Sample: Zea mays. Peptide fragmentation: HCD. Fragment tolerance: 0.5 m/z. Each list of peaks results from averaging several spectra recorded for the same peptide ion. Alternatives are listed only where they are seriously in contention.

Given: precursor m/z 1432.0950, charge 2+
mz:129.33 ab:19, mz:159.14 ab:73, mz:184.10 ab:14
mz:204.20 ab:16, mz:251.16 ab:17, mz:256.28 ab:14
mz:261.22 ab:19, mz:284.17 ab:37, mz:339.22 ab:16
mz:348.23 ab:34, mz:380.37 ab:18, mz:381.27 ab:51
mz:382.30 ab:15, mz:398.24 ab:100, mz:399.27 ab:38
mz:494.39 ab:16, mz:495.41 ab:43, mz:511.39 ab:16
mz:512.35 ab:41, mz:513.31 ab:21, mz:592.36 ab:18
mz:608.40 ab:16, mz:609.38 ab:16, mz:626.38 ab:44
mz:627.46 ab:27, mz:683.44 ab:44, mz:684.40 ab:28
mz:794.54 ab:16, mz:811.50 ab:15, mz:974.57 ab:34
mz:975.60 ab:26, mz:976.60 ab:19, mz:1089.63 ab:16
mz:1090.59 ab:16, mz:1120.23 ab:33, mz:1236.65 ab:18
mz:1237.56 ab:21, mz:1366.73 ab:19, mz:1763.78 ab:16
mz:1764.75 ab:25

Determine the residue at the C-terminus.
K, lysine.

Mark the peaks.
imm W	159.14
a_2	184.10
y_2	204.20
y_3	261.22
y_4	348.23
b_3-H2O	380.37
b_3-NH3	381.27
b_3-NH3 13C	382.30
b_3	398.24
b_3 13C	399.27
b_4-NH3	494.39
y_5	495.41
b_4	511.39
b_5-H2O or y_6-H2O	608.40
y_6 or b_5	626.38
y_7	683.44
y_8	811.50
y_9	974.57
y_9 13C	975.60
y_10	1089.63
y_11 or b_11-H2O	1236.65
b_11-NH3	1237.56
y_16	1763.78

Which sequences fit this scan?
NPWLDPFDDGPDEEFDYQGMFSGGK [very strong, 99%]